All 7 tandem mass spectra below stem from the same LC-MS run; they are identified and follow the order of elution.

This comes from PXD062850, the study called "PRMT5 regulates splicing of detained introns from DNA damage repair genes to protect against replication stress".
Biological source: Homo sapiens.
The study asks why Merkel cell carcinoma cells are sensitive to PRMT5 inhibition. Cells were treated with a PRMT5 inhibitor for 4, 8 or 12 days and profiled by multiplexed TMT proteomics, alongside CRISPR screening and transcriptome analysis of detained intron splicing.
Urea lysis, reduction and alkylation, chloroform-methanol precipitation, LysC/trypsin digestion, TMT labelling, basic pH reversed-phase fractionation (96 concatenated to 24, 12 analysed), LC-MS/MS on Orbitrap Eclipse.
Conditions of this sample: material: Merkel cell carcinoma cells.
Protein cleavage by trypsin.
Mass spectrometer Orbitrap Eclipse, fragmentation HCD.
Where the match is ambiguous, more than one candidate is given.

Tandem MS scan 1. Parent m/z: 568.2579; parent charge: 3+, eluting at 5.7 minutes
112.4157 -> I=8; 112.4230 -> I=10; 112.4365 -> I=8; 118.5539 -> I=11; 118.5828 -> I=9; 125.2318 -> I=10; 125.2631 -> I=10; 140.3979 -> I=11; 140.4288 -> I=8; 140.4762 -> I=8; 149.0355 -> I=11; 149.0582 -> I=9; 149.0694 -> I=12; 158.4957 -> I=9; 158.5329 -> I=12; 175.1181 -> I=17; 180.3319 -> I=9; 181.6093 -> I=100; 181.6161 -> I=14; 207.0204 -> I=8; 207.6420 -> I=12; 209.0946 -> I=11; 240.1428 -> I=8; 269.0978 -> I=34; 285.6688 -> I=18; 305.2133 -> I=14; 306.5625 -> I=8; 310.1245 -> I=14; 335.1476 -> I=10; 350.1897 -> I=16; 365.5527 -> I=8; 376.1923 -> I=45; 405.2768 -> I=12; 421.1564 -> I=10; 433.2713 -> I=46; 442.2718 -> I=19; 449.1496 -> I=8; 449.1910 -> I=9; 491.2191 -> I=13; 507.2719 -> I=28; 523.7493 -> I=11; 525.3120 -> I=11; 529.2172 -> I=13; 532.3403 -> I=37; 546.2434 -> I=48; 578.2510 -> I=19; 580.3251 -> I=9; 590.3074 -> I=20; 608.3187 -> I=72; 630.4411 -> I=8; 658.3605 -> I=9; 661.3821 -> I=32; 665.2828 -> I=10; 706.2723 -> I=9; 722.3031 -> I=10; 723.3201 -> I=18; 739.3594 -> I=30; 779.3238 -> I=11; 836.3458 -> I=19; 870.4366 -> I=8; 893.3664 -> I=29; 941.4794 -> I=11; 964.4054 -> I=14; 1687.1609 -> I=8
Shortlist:
1. [TMTpro]-SDTMAGGGGSSDGSGR - confident, 99%
Modifications: a TMTpro tag on the N-terminus
Calculated monoisotopic mass: 1701.7549 Da
Precursor error: -1.8 ppm
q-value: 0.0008
Protein match: Telomeric repeat-binding factor 2 (TERF2, Q15554)
Protein's organism: Homo sapiens
Interpreted peaks:
* 175.1181 = y1
* 376.1923 = y4
* 491.2191 = y5
* 578.2510 = y6
* 665.2828 = y7
* 722.3031 = y8
* 779.3238 = y9
* 836.3458 = y10
* 893.3664 = y11
* 964.4054 = y12
* 507.2719 = b2
* 608.3187 = b3
* 739.3594 = b4
* 590.3074 = b3-H2O
* 580.3251 = a3
* 305.2133 = cleaved tag

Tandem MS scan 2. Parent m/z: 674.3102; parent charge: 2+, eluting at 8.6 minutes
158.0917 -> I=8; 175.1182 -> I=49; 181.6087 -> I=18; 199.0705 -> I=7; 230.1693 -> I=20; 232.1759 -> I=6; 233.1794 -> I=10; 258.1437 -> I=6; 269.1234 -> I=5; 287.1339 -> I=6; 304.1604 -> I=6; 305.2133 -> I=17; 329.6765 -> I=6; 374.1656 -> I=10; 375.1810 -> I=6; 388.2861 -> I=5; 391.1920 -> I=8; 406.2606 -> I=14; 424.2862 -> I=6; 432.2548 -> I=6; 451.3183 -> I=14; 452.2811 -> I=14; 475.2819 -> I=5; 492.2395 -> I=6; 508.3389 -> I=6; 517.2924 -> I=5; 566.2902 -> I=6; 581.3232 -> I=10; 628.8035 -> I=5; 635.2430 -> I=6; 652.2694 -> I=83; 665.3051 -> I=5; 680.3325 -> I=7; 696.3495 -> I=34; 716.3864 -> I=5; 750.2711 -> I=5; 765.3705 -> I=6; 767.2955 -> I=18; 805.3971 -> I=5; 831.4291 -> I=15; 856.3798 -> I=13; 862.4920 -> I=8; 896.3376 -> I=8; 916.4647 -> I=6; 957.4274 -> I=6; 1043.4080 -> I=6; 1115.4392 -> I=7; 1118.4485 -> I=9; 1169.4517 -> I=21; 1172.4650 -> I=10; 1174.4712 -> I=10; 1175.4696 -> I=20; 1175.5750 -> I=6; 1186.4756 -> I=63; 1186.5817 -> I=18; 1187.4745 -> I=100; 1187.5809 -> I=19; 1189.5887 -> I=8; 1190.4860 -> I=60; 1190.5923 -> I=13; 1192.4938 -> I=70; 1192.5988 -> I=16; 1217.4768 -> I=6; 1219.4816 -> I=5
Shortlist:
1. [TMTpro]-FEDC[Carbamidomethyl]TSER - confident, 99%
Modifications: a TMTpro tag on the N-terminus and carbamidomethylation on C4
Calculated monoisotopic mass: 1346.6097 Da
Precursor error: -2.9 ppm
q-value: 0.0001
Protein match: Pre-mRNA-splicing factor ATP-dependent RNA helicase DHX16 (DHX16, O60231)
Protein's organism: Homo sapiens
Interpreted peaks:
* 175.1182 = y1
* 304.1604 = y2
* 391.1920 = y3
* 492.2395 = y4
* 652.2694 = y5
* 767.2955 = y6
* 896.3376 = y7
* 452.2811 = b1
* 581.3232 = b2
* 696.3495 = b3
* 856.3798 = b4
* 957.4274 = b5
* 158.0917 = y1-NH3
* 287.1339 = y2-NH3
* 374.1656 = y3-NH3
* 635.2430 = y5-NH3
* 750.2711 = y6-NH3
* 424.2862 = a1
* 665.3051 = prec-H2O 2+
* 305.2133 = cleaved tag

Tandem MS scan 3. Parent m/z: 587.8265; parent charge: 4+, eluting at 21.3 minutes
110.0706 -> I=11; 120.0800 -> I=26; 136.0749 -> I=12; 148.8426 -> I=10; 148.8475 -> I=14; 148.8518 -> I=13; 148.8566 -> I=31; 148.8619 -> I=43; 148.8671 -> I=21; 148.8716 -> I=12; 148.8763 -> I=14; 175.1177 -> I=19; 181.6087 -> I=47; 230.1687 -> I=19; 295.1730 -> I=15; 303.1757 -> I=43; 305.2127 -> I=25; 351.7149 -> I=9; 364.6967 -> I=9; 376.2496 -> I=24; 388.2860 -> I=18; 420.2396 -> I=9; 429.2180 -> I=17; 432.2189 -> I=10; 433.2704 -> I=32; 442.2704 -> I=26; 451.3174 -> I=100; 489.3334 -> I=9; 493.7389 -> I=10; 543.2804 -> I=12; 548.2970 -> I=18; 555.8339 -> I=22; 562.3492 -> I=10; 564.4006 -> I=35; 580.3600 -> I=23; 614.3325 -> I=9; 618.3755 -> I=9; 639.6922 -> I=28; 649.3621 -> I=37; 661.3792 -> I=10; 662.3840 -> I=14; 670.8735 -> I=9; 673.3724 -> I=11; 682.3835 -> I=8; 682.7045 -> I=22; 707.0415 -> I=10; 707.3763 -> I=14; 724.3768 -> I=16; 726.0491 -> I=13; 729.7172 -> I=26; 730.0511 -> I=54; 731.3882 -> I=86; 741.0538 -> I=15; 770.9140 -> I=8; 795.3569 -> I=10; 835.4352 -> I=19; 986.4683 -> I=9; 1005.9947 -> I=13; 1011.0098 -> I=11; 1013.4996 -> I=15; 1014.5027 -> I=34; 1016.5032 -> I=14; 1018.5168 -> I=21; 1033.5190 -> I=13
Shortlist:
1. [TMTpro]-AFREEAIK[TMTpro]FSEEQR - confident, 99%
Modifications: a TMTpro tag on the N-terminus and a TMTpro tag on K8
Calculated monoisotopic mass: 2347.2781 Da
Precursor error: -0.5 ppm
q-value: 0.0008
Protein match: X-ray repair cross-complementing protein 5 (XRCC5, P13010)
Protein's organism: Homo sapiens
Interpreted peaks:
* 175.1177 = y1
* 303.1757 = y2
* 432.2189 = y3
* 795.3569 = y6
* 614.3325 = y7 2+
* 670.8735 = y8 2+
* 770.9140 = y10 2+
* 835.4352 = y11 2+
* 376.2496 = b1
* 639.6922 = b11 3+
* 682.7045 = b12 3+
* 662.3840 = b3-NH3
* 120.0800 = imm F
* 305.2127 = cleaved tag

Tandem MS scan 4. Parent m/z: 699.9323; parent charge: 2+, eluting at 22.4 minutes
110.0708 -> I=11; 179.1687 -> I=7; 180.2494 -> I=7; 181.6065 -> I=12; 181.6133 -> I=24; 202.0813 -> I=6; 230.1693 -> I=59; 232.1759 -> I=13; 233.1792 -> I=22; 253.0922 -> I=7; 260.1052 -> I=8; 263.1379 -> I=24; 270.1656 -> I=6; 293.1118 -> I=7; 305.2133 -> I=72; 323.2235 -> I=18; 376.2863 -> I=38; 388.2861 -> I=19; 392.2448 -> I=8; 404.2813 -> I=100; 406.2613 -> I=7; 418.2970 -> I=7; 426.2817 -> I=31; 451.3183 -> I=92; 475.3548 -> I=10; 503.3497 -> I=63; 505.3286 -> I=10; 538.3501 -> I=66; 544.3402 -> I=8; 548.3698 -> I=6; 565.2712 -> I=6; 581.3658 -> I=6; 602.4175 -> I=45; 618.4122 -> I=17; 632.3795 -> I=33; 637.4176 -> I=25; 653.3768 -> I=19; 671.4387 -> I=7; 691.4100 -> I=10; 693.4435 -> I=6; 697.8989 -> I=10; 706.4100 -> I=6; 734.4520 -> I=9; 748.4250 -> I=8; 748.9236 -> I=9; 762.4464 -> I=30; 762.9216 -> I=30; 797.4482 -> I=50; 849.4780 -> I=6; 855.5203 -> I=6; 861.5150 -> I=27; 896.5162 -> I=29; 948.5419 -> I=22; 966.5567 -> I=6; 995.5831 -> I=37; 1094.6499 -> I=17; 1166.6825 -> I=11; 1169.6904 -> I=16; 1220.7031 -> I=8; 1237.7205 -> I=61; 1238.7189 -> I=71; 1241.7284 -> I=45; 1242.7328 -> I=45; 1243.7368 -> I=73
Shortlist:
1. [TMTpro]-VVVC[Carbamidomethyl]VSK[TMTpro] - confident, 99%
Modifications: a TMTpro tag on the N-terminus, carbamidomethylation on C4 and a TMTpro tag on K7
Calculated monoisotopic mass: 1397.8562 Da
Precursor error: -4.4 ppm
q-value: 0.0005
Protein match: DNA topoisomerase 2-binding protein 1 (TOPBP1, Q92547)
Protein's organism: Homo sapiens
Interpreted peaks:
* 451.3183 = y1
* 538.3501 = y2
* 637.4176 = y3
* 797.4482 = y4
* 896.5162 = y5
* 995.5831 = y6
* 404.2813 = b1
* 503.3497 = b2
* 602.4175 = b3
* 762.4464 = b4
* 861.5150 = b5
* 948.5419 = b6
* 376.2863 = a1
* 475.3548 = a2
* 734.4520 = a4
* 260.1052 = int. VC[Carbamidomethyl]
* 305.2133 = cleaved tag

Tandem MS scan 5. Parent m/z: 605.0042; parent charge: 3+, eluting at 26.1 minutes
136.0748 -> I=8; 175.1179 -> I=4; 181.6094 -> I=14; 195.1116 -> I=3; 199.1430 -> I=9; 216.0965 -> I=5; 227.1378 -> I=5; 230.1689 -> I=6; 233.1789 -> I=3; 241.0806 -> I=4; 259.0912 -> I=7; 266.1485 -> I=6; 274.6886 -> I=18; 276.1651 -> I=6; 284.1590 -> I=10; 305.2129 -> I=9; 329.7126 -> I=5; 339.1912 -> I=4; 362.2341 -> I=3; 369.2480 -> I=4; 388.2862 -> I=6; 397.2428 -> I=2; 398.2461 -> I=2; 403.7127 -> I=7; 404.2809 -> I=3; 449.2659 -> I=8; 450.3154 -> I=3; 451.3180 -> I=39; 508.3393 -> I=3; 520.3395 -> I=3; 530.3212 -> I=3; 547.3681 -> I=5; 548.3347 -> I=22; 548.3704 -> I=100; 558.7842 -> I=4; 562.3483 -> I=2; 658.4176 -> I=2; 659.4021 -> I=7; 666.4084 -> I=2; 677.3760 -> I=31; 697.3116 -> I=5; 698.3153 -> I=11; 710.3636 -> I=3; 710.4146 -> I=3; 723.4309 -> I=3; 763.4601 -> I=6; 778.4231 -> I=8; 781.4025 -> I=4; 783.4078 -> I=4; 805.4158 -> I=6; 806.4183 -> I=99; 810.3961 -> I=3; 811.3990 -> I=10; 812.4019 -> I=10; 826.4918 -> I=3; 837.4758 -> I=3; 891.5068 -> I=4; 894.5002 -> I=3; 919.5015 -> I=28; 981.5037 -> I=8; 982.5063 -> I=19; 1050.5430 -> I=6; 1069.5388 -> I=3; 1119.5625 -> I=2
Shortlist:
1. [TMTpro]-GSVEEIMSQPK[TMTpro] - confident, 99%
Modifications: a TMTpro tag on the N-terminus and a TMTpro tag on K11
Calculated monoisotopic mass: 1811.9948 Da
Precursor error: -2.2 ppm
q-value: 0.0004
Protein match: Testis-expressed protein 2 (TEX2, Q8IWB9)
Protein's organism: Homo sapiens
Interpreted peaks:
* 451.3180 = y1
* 548.3704 = y2
* 274.6886 = y2 2+
* 763.4601 = y4
* 894.5002 = y5
* 362.2341 = b1
* 449.2659 = b2
* 548.3347 = b3
* 677.3760 = b4
* 806.4183 = b5
* 919.5015 = b6
* 1050.5430 = b7
* 658.4176 = y3-H2O
* 659.4021 = y3-NH3
* 530.3212 = b3-H2O
* 1119.5625 = b8-H2O
* 520.3395 = a3
* 778.4231 = a5
* 891.5068 = a6
* 216.0965 = int. SQ
* 241.0806 = int. EE-H2O
* 259.0912 = int. EE
* 305.2129 = cleaved tag

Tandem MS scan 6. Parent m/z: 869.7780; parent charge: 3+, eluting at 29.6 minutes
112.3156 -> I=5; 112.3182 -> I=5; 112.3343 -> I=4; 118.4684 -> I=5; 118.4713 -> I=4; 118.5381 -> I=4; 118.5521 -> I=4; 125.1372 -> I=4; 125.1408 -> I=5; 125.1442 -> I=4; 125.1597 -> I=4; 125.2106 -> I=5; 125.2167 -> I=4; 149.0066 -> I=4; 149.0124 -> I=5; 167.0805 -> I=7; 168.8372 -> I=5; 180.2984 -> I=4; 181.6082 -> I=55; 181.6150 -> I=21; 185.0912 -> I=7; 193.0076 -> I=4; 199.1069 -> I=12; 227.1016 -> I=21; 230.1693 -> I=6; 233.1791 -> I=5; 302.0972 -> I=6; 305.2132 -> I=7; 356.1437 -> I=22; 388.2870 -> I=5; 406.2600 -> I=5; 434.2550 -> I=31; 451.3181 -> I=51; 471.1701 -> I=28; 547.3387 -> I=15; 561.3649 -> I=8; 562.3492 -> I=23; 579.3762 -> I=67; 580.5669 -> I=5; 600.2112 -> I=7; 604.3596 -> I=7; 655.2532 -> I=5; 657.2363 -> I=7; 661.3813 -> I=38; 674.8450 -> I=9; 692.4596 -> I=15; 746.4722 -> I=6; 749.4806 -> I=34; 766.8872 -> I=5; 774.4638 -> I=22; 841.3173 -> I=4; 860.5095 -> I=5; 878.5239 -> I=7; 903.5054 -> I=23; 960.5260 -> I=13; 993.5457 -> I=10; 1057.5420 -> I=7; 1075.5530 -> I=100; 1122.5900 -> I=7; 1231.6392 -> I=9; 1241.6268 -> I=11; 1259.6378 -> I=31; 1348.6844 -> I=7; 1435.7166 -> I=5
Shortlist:
1. [TMTpro]-ELGGLEGDPSPEEDEGIQK[TMTpro] - confident, 99%
Modifications: a TMTpro tag on the N-terminus and a TMTpro tag on K19
Calculated monoisotopic mass: 2606.3209 Da
Precursor error: -3.3 ppm
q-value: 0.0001
Protein match: Protein canopy homolog 3 (CNPY3, Q9BT09)
Protein's organism: Homo sapiens
Interpreted peaks:
* 451.3181 = y1
* 579.3762 = y2
* 692.4596 = y3
* 749.4806 = y4
* 878.5239 = y5
* 993.5457 = y6
* 1122.5900 = y7
* 1348.6844 = y9
* 674.8450 = y9 2+
* 1435.7166 = y10
* 766.8872 = y11 2+
* 434.2550 = b1
* 547.3387 = b2
* 604.3596 = b3
* 661.3813 = b4
* 774.4638 = b5
* 903.5054 = b6
* 960.5260 = b7
* 1075.5530 = b8
* 1259.6378 = b10
* 561.3649 = y2-H2O
* 562.3492 = y2-NH3
* 860.5095 = y5-H2O
* 1057.5420 = b8-H2O
* 1241.6268 = b10-H2O
* 406.2600 = a1
* 746.4722 = a5
* 1231.6392 = a10
* 167.0805 = int. PS-H2O
* 185.0912 = int. PS
* 199.1069 = int. PE-CO
* 227.1016 = int. PE
* 302.0972 = int. EGD
* 356.1437 = int. PEE
* 471.1701 = int. PEED
* 600.2112 = int. PEEDE
* 655.2532 = int. PSPEED
* 657.2363 = int. PEEDEG
* 305.2132 = cleaved tag

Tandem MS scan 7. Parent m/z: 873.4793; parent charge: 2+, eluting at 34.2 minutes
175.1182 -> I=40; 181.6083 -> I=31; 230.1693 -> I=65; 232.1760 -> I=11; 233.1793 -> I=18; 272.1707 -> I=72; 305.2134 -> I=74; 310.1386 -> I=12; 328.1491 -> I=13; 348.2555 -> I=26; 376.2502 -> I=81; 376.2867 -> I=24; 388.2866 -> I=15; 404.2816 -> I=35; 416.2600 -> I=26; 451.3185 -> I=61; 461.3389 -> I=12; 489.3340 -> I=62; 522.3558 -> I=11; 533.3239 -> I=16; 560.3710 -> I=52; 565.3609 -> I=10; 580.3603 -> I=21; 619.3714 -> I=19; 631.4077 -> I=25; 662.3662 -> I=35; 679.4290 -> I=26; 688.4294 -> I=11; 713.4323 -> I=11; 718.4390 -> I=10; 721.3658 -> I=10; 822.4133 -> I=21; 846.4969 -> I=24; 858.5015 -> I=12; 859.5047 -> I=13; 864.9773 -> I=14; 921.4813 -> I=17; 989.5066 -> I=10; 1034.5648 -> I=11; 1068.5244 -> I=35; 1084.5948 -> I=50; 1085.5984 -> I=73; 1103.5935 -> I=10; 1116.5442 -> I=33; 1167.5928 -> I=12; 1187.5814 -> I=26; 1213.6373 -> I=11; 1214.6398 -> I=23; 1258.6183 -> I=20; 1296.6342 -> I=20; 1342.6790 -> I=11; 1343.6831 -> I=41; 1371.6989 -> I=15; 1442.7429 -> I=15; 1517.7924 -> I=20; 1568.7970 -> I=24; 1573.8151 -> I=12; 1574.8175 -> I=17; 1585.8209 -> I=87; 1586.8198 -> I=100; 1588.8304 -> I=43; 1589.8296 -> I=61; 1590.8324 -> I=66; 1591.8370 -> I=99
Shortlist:
1. [TMTpro]-VEEPETLVELQR - fairly confident, 90%
Modifications: a TMTpro tag on the N-terminus
Calculated monoisotopic mass: 1744.9532 Da
Precursor error: -5.2 ppm
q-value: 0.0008
Protein match: ATP synthase mitochondrial F1 complex assembly factor 2 (ATPAF2, Q8N5M1)
Protein's organism: Homo sapiens
Interpreted peaks:
* 175.1182 = y1
* 416.2600 = y3
* 858.5015 = y7
* 1084.5948 = y9
* 1213.6373 = y10
* 1342.6790 = y11
* 404.2816 = b1
* 533.3239 = b2
* 662.3662 = b3
* 989.5066 = b6
* 376.2867 = a1
* 305.2134 = cleaved tag
* 859.5047 = y7 isotope